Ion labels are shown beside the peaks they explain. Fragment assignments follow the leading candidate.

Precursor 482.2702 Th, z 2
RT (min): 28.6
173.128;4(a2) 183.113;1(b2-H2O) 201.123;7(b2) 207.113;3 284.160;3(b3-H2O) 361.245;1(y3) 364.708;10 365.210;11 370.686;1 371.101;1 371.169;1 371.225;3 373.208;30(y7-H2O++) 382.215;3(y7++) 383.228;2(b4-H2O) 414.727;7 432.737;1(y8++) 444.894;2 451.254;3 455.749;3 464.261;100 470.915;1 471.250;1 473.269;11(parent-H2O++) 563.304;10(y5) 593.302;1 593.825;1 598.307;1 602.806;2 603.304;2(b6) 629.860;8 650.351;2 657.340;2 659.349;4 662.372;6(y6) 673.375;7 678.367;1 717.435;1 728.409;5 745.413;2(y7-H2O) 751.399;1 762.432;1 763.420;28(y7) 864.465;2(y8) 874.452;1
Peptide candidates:
1. VTTVSDLTK: 0.99
PTMs: none; Chemical formula: C41H74N10O16; Calculated mass: 962.5284 Da; Intensity explained: 38%; Backbone bonds with an ion: 5 of 8; Measured neutral mass: 962.526 Da

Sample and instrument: Material from Homo sapiens was analysed. Experimental condition: material: cerebral cortex; time: adult. Protease used: trypsin. MS/MS on LTQ Orbitrap Velos, fragmentation by CID.